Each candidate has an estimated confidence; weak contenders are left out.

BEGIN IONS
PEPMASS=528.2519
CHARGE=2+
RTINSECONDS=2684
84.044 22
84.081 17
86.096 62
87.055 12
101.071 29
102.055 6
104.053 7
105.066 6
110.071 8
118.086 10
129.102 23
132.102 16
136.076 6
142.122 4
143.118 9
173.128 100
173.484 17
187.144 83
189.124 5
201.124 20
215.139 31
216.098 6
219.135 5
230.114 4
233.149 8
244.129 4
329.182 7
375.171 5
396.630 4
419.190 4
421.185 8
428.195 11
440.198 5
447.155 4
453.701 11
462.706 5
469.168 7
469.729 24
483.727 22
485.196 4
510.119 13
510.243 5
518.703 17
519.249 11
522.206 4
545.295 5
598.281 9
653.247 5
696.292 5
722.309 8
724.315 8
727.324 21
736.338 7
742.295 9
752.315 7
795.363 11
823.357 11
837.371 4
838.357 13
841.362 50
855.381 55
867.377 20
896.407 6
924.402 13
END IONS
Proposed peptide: TIM(+15.99)DKMMVA (tentative) / TIMDKM(+15.99)MVA (doubtful)
Too few site-determining ions to place the modification firmly.
What each peak is for the leading candidate: 189.124 (y2 +VA); 841.362 (y7); 421.185 (y7++); 215.139 (b2 +TI); 736.338 (b6); 867.377 (b7 +M); 483.727 (b8++ +V); 823.357 (y7-H2O); 187.144 (a2); 519.249 (precursor-H2O++); 375.171 (int. DKM); 522.206 (int. M(+15.99)DKM); 84.081 (Imm-K-NH3); 86.096 (Imm-L/I); 104.053 (Imm-M)

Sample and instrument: Organism: Homo sapiens. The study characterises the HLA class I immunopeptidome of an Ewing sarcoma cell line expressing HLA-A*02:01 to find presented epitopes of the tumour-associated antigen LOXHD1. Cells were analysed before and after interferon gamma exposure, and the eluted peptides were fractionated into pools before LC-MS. HLA-I complexes from SK-N-MC/HLA-A*02:01 cells were immunoprecipitated (bb7.2 then w6/32) and acid-eluted. Peptides were fractionated on monolithic C18 RP-HPLC into pools, then analysed label-free on an Orbitrap Fusion. Sample details: run type: fraction series; strain: SK-N-MC expressing HLA-A*02:01; material: cells; health: Ewing sarcoma; treatment: interferon gamma; dose: 100 IU/mL; time: 24 h; extract: HLA class I peptides (bb7.2 immunoprecipitation); fraction: 1. Enzyme field: none; sample not digested. How were the spectra acquired? On Orbitrap Fusion, using HCD.